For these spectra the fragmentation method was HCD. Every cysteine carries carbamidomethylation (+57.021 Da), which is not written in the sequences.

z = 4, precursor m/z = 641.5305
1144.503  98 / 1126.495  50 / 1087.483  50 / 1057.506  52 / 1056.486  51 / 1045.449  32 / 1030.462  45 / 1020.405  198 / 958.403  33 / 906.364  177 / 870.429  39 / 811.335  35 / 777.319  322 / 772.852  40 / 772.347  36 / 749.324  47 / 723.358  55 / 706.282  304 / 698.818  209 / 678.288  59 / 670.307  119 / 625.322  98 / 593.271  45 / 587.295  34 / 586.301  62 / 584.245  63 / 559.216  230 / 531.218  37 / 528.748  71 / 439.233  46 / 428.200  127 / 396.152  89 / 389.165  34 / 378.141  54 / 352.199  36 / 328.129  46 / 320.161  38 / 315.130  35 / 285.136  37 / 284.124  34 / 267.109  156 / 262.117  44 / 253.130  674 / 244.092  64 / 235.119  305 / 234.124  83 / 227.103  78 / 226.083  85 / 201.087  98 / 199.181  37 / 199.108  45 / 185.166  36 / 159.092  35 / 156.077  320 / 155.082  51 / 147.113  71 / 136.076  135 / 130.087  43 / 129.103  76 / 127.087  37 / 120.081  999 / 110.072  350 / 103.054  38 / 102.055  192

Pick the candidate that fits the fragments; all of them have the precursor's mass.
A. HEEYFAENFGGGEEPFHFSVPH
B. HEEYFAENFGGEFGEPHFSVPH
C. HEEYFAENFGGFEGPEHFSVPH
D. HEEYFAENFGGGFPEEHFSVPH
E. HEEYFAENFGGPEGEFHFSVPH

E (HEEYFAENFGGPEGEFHFSVPH). Ion types: b and y; matched: 20 for A, 19 for B, 19 for C, 19 for D and 23 for E.

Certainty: 0.99
Fragment matches:
156.077	y(1)
253.130	y(2)
352.199	y(3)
439.233	y(4)
586.301	y(5)
723.358	y(6)
870.429	y(7)
1056.486	y(9)
528.748	y(9)++
593.271	y(10)++
428.200	y(11)+++
670.307	y(12)++
698.818	y(13)++
772.347	y(14)++
267.109	b(2)
396.152	b(3)
559.216	b(4)
706.282	b(5)
777.319	b(6)
389.165	b(6)++
906.364	b(7)
1020.405	b(8)
584.245	b(9)++
235.119	y(2)-H2O
378.141	b(3)-H2O
531.218	a(4)
678.288	a(5)
749.324	a(6)
127.087	internal GP-CO
155.082	internal GP
199.108	internal PE-CO
201.087	internal AE
226.083	internal EN-H2O
227.103	internal PE
234.124	internal NF-CO
244.092	internal EN
262.117	internal NF
284.124	internal GPE
285.136	internal FH
315.130	internal AEN
102.055	imm. E
110.072	imm. H
120.081	imm. F
136.076	imm. Y
772.852	y(14)++ M+1